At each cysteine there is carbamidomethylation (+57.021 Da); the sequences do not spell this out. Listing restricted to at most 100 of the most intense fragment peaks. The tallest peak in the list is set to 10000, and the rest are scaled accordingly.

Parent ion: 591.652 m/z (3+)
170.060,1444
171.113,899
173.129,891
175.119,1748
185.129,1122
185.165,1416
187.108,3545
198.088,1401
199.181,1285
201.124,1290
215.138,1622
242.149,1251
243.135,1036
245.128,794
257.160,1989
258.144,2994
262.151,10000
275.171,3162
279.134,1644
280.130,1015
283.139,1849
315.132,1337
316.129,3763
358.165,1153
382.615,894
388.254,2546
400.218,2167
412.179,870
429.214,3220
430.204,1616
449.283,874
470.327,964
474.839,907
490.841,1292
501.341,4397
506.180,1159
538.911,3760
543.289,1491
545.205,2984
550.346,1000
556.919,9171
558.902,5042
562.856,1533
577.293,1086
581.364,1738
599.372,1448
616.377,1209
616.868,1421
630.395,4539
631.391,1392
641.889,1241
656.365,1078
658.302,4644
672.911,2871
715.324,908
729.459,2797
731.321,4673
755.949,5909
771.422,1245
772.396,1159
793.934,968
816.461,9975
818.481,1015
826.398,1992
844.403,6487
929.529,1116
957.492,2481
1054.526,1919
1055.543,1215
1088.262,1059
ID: SVDGKEDLIWELLQK (confidence 99%)
Mods: none
Observed mass: 1771.934 Da
Residues the ladder does not order: S1-V2, D3-D7, W10-E11, Q14-K15
Fragment assignments: y2 (275.17) | y3 (388.25) | y4 (501.34) | y6 (816.46) | y13 2+ (793.93) | b2 (187.11) | b7 (731.32) | b8 (844.40) | b9 (957.49) | y2-H2O (257.16) | y2-NH3 (258.14) | y6-NH3 2+ (400.22) | b8-H2O (826.40) | internal IWE (429.21)

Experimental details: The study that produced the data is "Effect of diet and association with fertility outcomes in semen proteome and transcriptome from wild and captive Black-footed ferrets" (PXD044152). Source organism: Mustela nigripes. The peptides result from digestion with trypsin.